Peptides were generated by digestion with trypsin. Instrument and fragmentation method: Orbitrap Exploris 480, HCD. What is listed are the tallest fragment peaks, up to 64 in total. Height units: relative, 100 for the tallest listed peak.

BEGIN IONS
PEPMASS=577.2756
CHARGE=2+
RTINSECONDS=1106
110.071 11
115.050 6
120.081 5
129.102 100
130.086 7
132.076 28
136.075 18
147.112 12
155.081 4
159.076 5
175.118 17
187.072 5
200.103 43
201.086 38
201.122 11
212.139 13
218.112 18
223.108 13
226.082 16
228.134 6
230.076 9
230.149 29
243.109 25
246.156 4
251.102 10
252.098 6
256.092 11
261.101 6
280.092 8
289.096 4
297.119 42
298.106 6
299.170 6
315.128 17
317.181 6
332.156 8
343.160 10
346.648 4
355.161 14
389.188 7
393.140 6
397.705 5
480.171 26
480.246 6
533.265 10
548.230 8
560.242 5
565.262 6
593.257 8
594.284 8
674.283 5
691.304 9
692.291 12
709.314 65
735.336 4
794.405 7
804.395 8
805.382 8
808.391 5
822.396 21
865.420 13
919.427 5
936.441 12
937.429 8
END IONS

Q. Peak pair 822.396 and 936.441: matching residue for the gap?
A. The two peaks differ by 114.045; this matches asparagine (N), residue mass 114.043.

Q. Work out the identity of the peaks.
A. 136.075 [imm Y], 200.103 [y2-18], 201.086 [y2-17], 212.139 [b2-18], 218.112 [y2], 230.149 [b2], 299.170 [b3-18], 315.128 [y3-17], 317.181 [b3], 332.156 [y3], 343.160 [int(NDI)], 346.648 [b6-17^2], 355.161 [b6^2], 393.140 [int(YND)], 480.171 [int(SYND)], 480.246 [b4], 594.284 [b5], 691.304 [b6-18], 692.291 [b6-17], 709.314 [b6], 794.405 [a7], 804.395 [b7-18], 822.396 [b7], 936.441 [b8]

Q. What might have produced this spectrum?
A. TKSYNDINQA
Estimated confidence: 99%

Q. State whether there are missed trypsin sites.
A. 1, after K2.